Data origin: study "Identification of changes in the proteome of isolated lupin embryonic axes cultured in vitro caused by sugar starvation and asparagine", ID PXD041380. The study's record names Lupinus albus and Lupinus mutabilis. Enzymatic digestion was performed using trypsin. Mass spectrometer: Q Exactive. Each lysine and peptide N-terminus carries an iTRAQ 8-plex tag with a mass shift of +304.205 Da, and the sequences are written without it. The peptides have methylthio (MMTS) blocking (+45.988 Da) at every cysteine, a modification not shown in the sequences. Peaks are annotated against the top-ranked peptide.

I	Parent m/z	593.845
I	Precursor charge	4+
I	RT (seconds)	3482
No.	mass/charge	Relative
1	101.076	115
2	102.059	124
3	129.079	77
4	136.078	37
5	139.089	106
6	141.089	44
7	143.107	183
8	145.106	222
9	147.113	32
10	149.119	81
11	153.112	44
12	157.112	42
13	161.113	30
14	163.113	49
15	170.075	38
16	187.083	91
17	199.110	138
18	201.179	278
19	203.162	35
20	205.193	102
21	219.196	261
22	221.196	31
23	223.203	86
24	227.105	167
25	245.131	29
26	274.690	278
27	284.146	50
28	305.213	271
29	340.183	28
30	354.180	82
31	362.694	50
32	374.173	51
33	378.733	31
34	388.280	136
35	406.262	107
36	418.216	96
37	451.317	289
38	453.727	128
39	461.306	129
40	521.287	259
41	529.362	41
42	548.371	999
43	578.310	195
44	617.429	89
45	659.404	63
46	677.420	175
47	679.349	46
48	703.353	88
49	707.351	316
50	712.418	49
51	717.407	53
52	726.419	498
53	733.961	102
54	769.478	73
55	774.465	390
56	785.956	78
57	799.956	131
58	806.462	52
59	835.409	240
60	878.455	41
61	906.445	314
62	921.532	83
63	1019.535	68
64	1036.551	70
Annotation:
ion	m/z
int(FP)	245.131
y2++	274.690
intact tag	305.213
int(FPE)	374.173
y4-H2O++	378.733
b1	406.262
y1	451.317
b2	521.287
y2	548.371
b3	578.310
int(ALK)	617.429
y3-H2O	659.404
y3	677.420
b4	707.351
b8-H2O++	717.407
b8++	726.419
y7++	733.961
y8++	769.478
y4	774.465
b9++	799.956
b5	835.409
a6	878.455
b6	906.445
y5	921.532
b7	1019.535
Candidate: TDGEQALKFPEPK [firm, 99%]
Mods: only the fixed ones | Theoretical neutral mass: 2371.3515 Da | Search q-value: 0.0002 | Precursor neutral mass: 2371.351 Da | Residues the ladder does not order: none